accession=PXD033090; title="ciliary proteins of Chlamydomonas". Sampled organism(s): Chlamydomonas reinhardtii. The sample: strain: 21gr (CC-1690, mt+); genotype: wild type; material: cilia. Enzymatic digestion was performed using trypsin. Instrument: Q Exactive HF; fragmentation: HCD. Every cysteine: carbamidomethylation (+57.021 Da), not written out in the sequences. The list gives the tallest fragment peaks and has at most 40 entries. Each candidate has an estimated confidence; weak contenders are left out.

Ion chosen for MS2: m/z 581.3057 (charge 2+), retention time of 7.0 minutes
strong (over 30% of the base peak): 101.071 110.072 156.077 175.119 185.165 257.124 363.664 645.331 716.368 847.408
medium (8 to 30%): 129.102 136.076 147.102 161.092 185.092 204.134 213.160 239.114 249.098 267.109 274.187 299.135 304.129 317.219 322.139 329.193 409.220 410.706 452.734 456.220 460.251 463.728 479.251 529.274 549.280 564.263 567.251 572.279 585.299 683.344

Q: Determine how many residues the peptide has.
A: It contains 10 residues.

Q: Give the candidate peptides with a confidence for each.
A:
#1 VIEHVQAQTH [0.99]

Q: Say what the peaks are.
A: immonium Q 101.07, immonium H 110.07, y1 156.08, a2 185.17, b2 213.16, y2-H2O 239.11, y2 257.12, y7^2 410.71, y4 456.22, y5-NH3 567.25, y6 683.34

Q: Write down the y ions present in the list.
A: y1, y2, y4, y6 and y7.